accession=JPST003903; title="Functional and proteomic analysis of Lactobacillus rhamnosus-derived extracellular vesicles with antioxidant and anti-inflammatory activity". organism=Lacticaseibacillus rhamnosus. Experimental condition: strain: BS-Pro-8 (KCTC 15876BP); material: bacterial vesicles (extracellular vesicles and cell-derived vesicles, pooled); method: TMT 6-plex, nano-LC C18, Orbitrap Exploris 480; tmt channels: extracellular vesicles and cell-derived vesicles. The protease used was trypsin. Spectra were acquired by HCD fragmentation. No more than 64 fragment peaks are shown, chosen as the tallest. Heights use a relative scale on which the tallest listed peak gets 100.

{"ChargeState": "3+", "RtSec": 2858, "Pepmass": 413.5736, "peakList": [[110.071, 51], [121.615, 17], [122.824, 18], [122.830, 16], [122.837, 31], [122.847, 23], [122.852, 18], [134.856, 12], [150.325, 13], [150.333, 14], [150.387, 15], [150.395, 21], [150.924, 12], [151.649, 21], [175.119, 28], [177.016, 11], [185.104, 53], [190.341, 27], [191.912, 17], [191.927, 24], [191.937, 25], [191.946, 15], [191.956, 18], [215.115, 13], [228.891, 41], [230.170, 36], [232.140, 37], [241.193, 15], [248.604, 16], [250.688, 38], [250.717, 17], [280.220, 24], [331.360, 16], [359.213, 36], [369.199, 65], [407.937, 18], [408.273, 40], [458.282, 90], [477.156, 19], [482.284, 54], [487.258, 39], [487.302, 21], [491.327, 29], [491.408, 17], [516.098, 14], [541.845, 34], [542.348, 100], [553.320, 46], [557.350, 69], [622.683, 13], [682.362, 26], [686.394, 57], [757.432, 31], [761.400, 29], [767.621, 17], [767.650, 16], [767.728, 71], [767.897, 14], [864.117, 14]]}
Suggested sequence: (+229.16)-EVVEALHGR
Est. probability: 99%
Alternatives: none found
Elemental formula: C51[13C]4H92N15[15N]O16
Calculated monoisotopic mass: 1237.6982 Da
Mass error: +0.6 ppm
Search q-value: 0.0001
Peak annotations: 175.119 -> y1, 232.140 -> y2, 369.199 -> y3, 185.104 -> y3++, 482.284 -> y4, 553.320 -> y5, 682.362 -> y6, 359.213 -> b1, 458.282 -> b2, 557.350 -> b3, 686.394 -> b4, 757.432 -> b5, 215.115 -> y2-NH3, 110.071 -> Imm-H, 230.170 -> whole tag